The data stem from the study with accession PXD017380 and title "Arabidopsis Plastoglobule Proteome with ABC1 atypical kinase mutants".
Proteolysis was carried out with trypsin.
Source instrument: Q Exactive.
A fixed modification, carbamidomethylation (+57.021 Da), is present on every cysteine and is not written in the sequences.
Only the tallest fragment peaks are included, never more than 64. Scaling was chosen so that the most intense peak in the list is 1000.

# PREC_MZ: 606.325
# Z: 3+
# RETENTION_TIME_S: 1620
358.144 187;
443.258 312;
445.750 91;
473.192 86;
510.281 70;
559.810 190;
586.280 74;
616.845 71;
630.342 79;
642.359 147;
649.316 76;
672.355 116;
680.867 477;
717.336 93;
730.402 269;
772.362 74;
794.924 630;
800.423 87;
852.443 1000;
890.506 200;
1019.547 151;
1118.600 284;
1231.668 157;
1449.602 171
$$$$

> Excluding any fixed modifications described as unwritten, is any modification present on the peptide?
The answer is no.

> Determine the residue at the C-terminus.
Lysine (K)

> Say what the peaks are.
443.258 [y4], 445.750 [y8^2], 510.281 [y9^2], 559.810 [y10^2], 586.280 [b5], 672.355 [y12-NH3^2], 680.867 [y12^2], 730.402 [y13^2], 794.924 [y14^2], 852.443 [y15^2], 890.506 [y8], 1019.547 [y9], 1118.600 [y10], 1231.668 [y11]

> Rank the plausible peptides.
IDEVELVEGRPHPAQK, 0.99